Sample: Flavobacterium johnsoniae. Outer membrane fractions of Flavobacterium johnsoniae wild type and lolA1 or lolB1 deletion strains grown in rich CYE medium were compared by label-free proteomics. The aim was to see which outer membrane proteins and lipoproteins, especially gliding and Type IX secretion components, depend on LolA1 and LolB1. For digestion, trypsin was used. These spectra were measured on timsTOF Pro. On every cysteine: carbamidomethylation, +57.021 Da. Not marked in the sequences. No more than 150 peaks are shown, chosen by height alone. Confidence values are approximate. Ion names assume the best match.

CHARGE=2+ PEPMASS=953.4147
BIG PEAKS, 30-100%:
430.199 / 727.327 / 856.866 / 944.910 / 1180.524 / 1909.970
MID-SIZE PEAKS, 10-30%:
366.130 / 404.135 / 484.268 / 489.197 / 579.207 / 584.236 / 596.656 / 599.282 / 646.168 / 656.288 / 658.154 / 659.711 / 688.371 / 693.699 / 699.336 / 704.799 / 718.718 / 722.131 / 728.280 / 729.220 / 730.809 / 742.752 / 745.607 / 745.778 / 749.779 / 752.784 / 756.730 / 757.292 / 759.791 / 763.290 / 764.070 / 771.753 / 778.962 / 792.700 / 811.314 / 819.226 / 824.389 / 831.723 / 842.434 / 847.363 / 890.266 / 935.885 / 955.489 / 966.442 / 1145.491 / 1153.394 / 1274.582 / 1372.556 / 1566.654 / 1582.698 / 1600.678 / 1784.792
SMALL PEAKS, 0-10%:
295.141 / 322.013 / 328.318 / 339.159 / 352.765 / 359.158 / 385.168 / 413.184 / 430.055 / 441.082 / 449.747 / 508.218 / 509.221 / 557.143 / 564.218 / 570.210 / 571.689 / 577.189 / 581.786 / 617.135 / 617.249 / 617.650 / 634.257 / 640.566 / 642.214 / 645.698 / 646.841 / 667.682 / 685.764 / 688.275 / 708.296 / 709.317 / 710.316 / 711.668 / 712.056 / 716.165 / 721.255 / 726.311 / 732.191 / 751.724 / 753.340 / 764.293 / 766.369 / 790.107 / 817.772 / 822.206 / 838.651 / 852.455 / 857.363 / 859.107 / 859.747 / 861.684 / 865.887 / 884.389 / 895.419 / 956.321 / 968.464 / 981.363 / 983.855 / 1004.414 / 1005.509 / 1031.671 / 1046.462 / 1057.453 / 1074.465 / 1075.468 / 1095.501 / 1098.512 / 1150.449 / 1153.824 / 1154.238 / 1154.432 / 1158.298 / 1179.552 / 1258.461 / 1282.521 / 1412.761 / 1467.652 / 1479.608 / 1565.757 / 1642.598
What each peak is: 508.218 = y_5, 359.158 = b_4, 430.199 = b_5 +A, 656.288 = b_7 +PE, 727.327 = b_8 +A, 824.389 = b_9 +P, 895.419 = b_10 +A, 966.442 = b_11 +A, 1095.501 = b_12 +E, 1600.678 = b_17, 709.317 = b_8-H2O, 1582.698 = b_17-H2O, 944.910 = p-NH3++, 509.221 = y_5 13C
Interpretation: AEGTAPEAPAAESESTTEAS (prob. 0.70)